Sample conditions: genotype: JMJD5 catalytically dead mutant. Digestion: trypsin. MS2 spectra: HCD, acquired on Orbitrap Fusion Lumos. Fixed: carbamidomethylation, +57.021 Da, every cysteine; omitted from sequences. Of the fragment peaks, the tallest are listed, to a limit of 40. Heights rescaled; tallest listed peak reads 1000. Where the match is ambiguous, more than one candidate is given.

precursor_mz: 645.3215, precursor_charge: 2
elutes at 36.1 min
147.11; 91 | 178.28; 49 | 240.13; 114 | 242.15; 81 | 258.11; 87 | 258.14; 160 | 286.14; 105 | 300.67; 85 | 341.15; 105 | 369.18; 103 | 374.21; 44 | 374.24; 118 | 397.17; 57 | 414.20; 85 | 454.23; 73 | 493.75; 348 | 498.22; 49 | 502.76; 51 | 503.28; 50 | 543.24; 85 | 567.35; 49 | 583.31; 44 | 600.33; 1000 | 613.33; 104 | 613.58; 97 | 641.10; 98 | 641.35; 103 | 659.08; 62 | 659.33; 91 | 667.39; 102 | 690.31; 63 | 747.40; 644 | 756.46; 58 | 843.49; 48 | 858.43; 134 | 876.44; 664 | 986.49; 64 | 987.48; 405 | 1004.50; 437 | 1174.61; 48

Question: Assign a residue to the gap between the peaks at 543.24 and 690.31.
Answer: The spacing of 147.07 matches phenylalanine (F), whose residue mass is 147.07.

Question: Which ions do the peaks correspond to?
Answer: y(1) +K = 147.11; y(3) +NI = 374.24; y(4) +E = 503.28; y(5) +P = 600.33; y(5)++ = 300.67; y(6) +F = 747.40; y(6)++ = 374.21; y(7) +E = 876.44; y(8) +Q = 1004.50; y(8)++ = 502.76; y(10) +GI = 1174.61; b(3) +N(+0.98)GI = 286.14; b(4) +Q = 414.20; b(5) +E = 543.24; b(6) +F = 690.31; y(5)-NH3 = 583.31; y(7)-H2O = 858.43; y(8)-H2O = 986.49; y(8)-NH3 = 987.48; y(8)-H2O++ = 493.75; b(4)-NH3 = 397.17; a(3) = 258.14; internal IQ = 242.15; internal QE = 258.11; internal PEN = 341.15; internal PENI = 454.23

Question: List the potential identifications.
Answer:
1) N(+0.98)GIQEFPENIK [confident]